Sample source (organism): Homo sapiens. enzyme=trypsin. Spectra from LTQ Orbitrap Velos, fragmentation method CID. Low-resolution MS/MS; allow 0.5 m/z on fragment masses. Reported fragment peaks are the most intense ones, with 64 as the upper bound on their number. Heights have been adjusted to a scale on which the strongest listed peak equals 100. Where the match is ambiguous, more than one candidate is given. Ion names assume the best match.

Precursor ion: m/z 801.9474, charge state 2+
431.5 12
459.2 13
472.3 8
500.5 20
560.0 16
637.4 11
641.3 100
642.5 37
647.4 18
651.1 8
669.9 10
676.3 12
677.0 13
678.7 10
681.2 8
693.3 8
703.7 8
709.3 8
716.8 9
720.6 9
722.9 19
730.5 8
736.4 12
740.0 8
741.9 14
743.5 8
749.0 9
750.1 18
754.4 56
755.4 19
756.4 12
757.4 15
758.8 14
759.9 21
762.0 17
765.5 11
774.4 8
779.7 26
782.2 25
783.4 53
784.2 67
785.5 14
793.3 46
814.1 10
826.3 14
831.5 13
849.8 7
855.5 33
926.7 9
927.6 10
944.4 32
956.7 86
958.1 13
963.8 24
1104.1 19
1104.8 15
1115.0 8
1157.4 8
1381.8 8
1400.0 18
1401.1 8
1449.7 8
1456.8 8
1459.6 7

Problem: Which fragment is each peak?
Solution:
m/z 431.5: y4
m/z 641.3: y6
m/z 754.4: y7
m/z 855.5: y8
m/z 956.7: y9
m/z 500.5: b5
m/z 647.4: b6
m/z 849.8: b8
m/z 1400.0: b13
m/z 1456.8: b14
m/z 730.5: b7-H2O
m/z 831.5: b8-H2O
m/z 1381.8: b13-H2O
m/z 472.3: a5
m/z 793.3: precursor-H2O²⁺
m/z 642.5: y6 iso1
m/z 755.4: y7 iso1
m/z 1401.1: b13 iso1

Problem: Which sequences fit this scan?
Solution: AVSELFTTLPIVQGK
Est. probability: 0.99
Alternative assignments: -

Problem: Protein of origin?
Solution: Ribonuclease P protein subunit p30 (RPP30, P78346), residues 53 to 67.

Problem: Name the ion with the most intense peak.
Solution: m/z 641.3 is y6: the last 6 residues (PIVQGK), charge 1+.

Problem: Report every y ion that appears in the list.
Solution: y4, y6, y7, y8 and y9.

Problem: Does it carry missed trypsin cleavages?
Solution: No site was missed.